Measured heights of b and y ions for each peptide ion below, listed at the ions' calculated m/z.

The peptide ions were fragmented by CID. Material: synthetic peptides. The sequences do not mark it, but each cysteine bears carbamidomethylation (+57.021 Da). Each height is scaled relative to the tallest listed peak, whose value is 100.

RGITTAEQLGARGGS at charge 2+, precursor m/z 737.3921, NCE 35
327.214: 3 <b3>
376.194: 2 <y4>
428.262: 5 <b4>
429.227: 2 <b8^2+>
447.231: 2 <y5>
485.769: 5 <b9^2+>
504.252: 10 <y6>
514.280: 3 <b10^2+>
529.309: 7 <b5>
600.346: 15 <b6>
617.337: 10 <y7>
627.849: 68 <b12^2+>
656.360: 7 <b13^2+>
684.871: 32 <b14^2+>
729.389: 100 <b7>
745.395: 23 <y8>
857.448: 30 <b8>
874.438: 8 <y9>
945.475: 12 <y10>
970.532: 32 <b9>
1027.553: 15 <b10>
1046.522: 12 <y11>
1098.590: 22 <b11>
1147.570: 10 <y12>
1260.654: 8 <y13>
1317.676: 23 <y14>

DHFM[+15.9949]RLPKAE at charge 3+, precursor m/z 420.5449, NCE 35
148.060: 12 <y1>
219.098: 9 <y2>
253.093: 9 <b2>
347.193: 2 <y3>
352.153: 5 <b5^2+>
357.219: 5 <y6^2+>
408.695: 91 <b6^2+>
430.737: 9 <y7^2+>
444.245: 14 <y4>
457.221: 5 <b7^2+>
504.271: 100 <y8^2+>
521.269: 9 <b8^2+>
556.787: 12 <b9^2+>
557.329: 12 <y5>
572.800: 7 <y9^2+>

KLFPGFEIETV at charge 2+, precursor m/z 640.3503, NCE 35
219.134: 12 <y2>
242.186: 3 <b2>
348.177: 6 <y3>
389.255: 69 <b3>
461.261: 4 <y4>
486.307: 2 <b4>
531.287: 5 <b9^2+>
543.329: 2 <b5>
581.811: 74 <b10^2+>
590.303: 11 <y5>
690.397: 17 <b6>
737.372: 1 <y6>
794.393: 2 <y7>
819.440: 12 <b7>
891.446: 100 <y8>
932.524: 21 <b8>
1038.514: 7 <y9>
1061.567: 39 <b9>
1162.614: 7 <b10>

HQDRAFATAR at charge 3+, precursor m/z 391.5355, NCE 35
175.119: 5 <y1>
266.125: 5 <b2>
269.130: 6 <b4^2+>
304.649: 2 <b5^2+>
347.204: 8 <y3>
378.183: 5 <b6^2+>
381.152: 5 <b3>
396.727: 15 <y7^2+>
413.701: 4 <b7^2+>
418.241: 9 <y4>
454.241: 43 <y8^2+>
464.225: 5 <b8^2+>
499.744: 6 <b9^2+>
518.270: 100 <y9^2+>
537.253: 2 <b4>
565.309: 4 <y5>
636.346: 4 <y6>

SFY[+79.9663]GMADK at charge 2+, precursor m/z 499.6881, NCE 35
147.113: 1 <y1>
235.108: 13 <b2>
262.140: 4 <y2>
333.177: 8 <y3>
456.172: 15 <y7^2+>
464.217: 3 <y4>
478.137: 12 <b3>
521.239: 20 <y5>
535.159: 2 <b4>
666.199: 3 <b5>
737.236: 2 <b6>
764.268: 100 <y6>
852.263: 6 <b7>
911.337: 1 <y7>

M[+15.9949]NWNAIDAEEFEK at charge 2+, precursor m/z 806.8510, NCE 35
262.086: 7 <b2>
276.155: 2 <y2>
423.224: 10 <y3>
448.165: 25 <b3>
552.266: 20 <y4>
562.208: 10 <b4>
633.245: 34 <b5>
676.312: 2 <y11^2+>
681.309: 15 <y5>
746.329: 20 <b6>
752.346: 28 <y6>
861.356: 8 <b7>
867.373: 100 <y7>
932.393: 4 <b8>
980.457: 66 <y8>
1051.494: 41 <y9>
1061.436: 7 <b9>
1165.537: 65 <y10>
1190.478: 6 <b10>
1337.547: 2 <b11>
1351.616: 21 <y11>
1465.659: 2 <y12>
1466.589: 5 <b12>

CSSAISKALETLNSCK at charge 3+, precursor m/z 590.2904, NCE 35
248.070: 10 <b2>
307.143: 2 <y2>
311.155: 2 <y5^2+>
335.102: 4 <b3>
361.679: 3 <y6^2+>
367.679: 4 <b7^2+>
394.175: 10 <y3>
403.197: 4 <b8^2+>
406.139: 17 <b4>
426.200: 3 <y7^2+>
459.739: 7 <b9^2+>
482.742: 3 <y8^2+>
508.218: 36 <y4>
518.261: 4 <y9^2+>
519.223: 9 <b5>
524.261: 8 <b10^2+>
574.784: 23 <b11^2+>
582.308: 23 <y10^2+>
606.255: 3 <b6>
621.302: 15 <y5>
625.824: 33 <y11^2+>
631.326: 5 <b12^2+>
682.366: 33 <y12^2+>
688.348: 5 <b13^2+>
717.885: 20 <y13^2+>
722.350: 28 <y6>
731.864: 3 <b14^2+>
734.350: 5 <b7>
761.401: 100 <y14^2+>
804.917: 9 <y15^2+>
805.387: 14 <b8>
811.879: 16 <b15^2+>
851.393: 24 <y7>
918.471: 6 <b9>
964.477: 8 <y8>
1035.514: 6 <y9>
1047.514: 3 <b10>

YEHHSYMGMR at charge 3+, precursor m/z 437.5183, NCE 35
175.119: 7 <y1>
182.094: 1 <y3^2+>
215.590: 5 <b3^2+>
247.614: 6 <y4^2+>
284.119: 6 <b4^2+>
293.113: 26 <b2>
306.159: 4 <y2>
327.635: 12 <b5^2+>
329.146: 4 <y5^2+>
363.181: 53 <y3>
372.662: 6 <y6^2+>
409.167: 49 <b6^2+>
430.172: 12 <b3>
441.191: 5 <y7^2+>
474.687: 23 <b7^2+>
494.221: 65 <y4>
503.198: 3 <b8^2+>
509.721: 100 <y8^2+>
567.231: 14 <b4>
568.718: 7 <b9^2+>
574.242: 26 <y9^2+>
654.263: 3 <b5>
657.285: 13 <y5>
744.317: 15 <y6>
817.326: 5 <b6>
881.376: 3 <y7>

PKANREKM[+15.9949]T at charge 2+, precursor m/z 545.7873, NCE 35
226.155: 15 <b2>
267.101: 18 <y2>
297.192: 2 <b3>
395.196: 10 <y3>
397.695: 3 <y6^2+>
411.235: 5 <b4>
412.741: 37 <b7^2+>
433.213: 4 <y7^2+>
486.258: 56 <b8^2+>
497.261: 36 <y8^2+>
524.238: 29 <y4>
567.336: 8 <b5>
680.340: 9 <y5>
696.379: 16 <b6>
794.383: 14 <y6>
824.474: 65 <b7>
865.420: 100 <y7>
993.515: 4 <y8>

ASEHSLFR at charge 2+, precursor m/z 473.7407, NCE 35
159.076: 3 <b2>
175.119: 10 <y1>
313.151: 1 <b6^2+>
322.187: 19 <y2>
330.185: 98 <y5^2+>
394.706: 37 <y6^2+>
425.178: 23 <b4>
435.271: 25 <y3>
438.222: 75 <y7^2+>
512.210: 11 <b5>
522.303: 100 <y4>
625.294: 7 <b6>
659.362: 62 <y5>
772.362: 10 <b7>
788.405: 18 <y6>
875.437: 2 <y7>